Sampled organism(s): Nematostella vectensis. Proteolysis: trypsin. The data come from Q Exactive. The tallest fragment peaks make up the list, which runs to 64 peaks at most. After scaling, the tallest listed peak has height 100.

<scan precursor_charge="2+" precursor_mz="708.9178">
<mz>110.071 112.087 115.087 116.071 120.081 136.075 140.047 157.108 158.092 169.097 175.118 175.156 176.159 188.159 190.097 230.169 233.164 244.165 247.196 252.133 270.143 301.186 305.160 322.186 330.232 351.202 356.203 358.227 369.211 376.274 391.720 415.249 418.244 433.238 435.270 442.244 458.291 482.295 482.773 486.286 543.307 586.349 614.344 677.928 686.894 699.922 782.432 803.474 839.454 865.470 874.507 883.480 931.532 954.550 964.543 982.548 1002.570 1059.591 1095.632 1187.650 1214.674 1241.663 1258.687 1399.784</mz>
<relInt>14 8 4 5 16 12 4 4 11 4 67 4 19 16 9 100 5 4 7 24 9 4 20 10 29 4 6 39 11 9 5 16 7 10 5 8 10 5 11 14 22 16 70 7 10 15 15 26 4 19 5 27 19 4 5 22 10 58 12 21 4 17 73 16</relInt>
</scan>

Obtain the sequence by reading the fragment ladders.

The precursor's neutral mass is 1415.821 Da, given m/z 708.9178 and charge 2+.

y series (read from the C-terminus; start 19.018, water plus a proton):
y1 175.118: +156.100 = R
y2 322.186: +147.068 = F
y3 435.270: +113.084 = L/I
y? 803.474: +368.204 = a gap that this step does not resolve
y? 874.507: +71.033 = A
y? 931.532: +57.025 = G
y? 1002.570: +71.038 = A
y? 1059.591: +57.021 = G
Spacing between the final y ion and MH+: 357.24 = Q with the terminal +229.16

b series, N-terminal residue first, counted from a proton (1.007):
b1 358.227: +357.220 = Q with the terminal +229.16
b2 415.249: +57.022 = G
b3 486.286: +71.037 = A
b4 543.307: +57.021 = G
b5 614.344: +71.037 = A
b7 782.432: +168.088 = perhaps A + P (order unknown)
b8 883.480: +101.048 = T
b9 982.548: +99.068 = V
b10 1095.632: +113.084 = L/I
Final b -> MH+ less water: 303.19 = perhaps F + R (order unknown)

Result: [+229.1629]-QGAGA(168.088 Da)TVLFR, incomplete where a mass is shown. Read L as L or I.

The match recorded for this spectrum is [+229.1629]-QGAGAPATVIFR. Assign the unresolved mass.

168.088: PA, 168.090 by calculation
Whole peptide: calculated 1415.809 Da, measured 1415.821.

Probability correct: 0.90
Matched peaks: 112.087 imm. R-NH3, 120.081 imm. F, 157.108 y1-H2O+, 158.092 y1-NH3+, 169.097 internal AP, 175.118 y1+, 230.169 cleaved tag, 252.133 internal PAT-H2O, 270.143 internal PAT, 305.160 y2-NH3+, 322.186 y2+, 330.232 a1+, 358.227 b1+, 369.211 internal PATV, 415.249 b2+, 418.244 y3-NH3+, 435.270 y3+, 458.291 a3+, 482.295 internal PATVI, 486.286 b3+, 543.307 b4+, 586.349 a5+, 614.344 b5+, 782.432 b7+, 803.474 y7+, 865.470 b8-H2O+, 874.507 y8+, 883.480 b8+, 931.532 y9+, 954.550 a9+, 964.543 b9-H2O+, 982.548 b9+, 1002.570 y10+, 1059.591 y11+, 1095.632 b10+